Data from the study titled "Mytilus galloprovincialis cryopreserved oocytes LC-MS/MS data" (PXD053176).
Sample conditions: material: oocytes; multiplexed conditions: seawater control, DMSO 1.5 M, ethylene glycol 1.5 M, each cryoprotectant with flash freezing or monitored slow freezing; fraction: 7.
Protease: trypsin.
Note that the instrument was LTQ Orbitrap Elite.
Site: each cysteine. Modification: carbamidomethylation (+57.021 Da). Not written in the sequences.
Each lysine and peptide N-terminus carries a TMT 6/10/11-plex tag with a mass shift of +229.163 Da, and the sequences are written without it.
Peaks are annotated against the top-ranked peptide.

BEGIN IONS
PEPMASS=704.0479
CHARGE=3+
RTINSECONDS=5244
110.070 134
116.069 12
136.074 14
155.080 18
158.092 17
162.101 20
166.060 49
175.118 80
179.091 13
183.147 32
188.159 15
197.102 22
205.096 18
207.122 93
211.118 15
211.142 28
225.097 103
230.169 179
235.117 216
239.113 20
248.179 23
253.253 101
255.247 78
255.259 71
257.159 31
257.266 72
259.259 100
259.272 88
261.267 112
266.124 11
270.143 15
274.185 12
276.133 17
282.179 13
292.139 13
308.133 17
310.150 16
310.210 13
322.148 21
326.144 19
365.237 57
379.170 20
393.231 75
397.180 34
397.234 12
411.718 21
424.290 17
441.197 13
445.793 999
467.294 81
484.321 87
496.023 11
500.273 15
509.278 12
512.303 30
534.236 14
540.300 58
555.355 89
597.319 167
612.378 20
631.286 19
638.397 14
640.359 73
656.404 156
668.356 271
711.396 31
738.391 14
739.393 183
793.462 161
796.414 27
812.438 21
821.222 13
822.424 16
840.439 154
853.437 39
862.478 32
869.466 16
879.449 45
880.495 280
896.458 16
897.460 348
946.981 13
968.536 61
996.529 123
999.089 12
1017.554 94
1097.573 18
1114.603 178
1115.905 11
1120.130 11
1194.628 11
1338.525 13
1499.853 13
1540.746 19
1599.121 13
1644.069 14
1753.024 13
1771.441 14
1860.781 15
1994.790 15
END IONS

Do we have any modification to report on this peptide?
No, nothing to report.

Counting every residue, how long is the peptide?
The peptide has 18 residues.

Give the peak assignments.
110.070  imm H
136.074  imm Y
158.092  y_1-NH3
175.118  y_1
183.147  internal-PL-CO
197.102  internal-HS-CO
205.096  internal-FG
207.122  internal-PH-CO
211.118  internal-HT-CO
211.142  internal-PL
225.097  internal-HS
230.169  intact tag
235.117  internal-PH
239.113  internal-HT
257.159  y_2-NH3
270.143  internal-TAP
274.185  y_2
276.133  internal-FGA
282.179  internal-APL
292.139  internal-HTA-H2O
308.133  internal-SHT-H2O
310.150  internal-HTA
310.210  internal-PLV
322.148  internal-PHS
326.144  internal-SHT
365.237  a_1
393.231  b_1
397.180  internal-SHTA
397.234  y_7^2
467.294  y_4-NH3
484.321  y_4
500.273  y_9-H2O^2
509.278  y_9^2
512.303  a_2
540.300  b_2
555.355  y_5
597.319  b_3
631.286  internal-PHSHTA
638.397  y_6-H2O
640.359  a_4
656.404  y_6
668.356  b_4
711.396  a_5
739.393  b_5
793.462  y_7
822.424  b_6-H2O
840.439  b_6
853.437  b_15-H2O^2
862.478  y_8-H2O
869.466  a_7
879.449  b_7-H2O
880.495  y_8
897.460  b_7
968.536  a_8
996.529  b_8
1017.554  y_9
1097.573  y_10-NH3
1114.603  y_10

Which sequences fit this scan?
YFGAATGVPHSHTAPLVR, confident, 99%

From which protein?
Large subunit ribosomal protein L18e (MGAL_10B006662, A0A8B6FZD9), residues 151 to 168.

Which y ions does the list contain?
y1, y2, y4, y5, y6, y7, y8, y9 and y10.

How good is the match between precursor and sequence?
-4.9 ppm, based on a calculated m/z of 704.0514.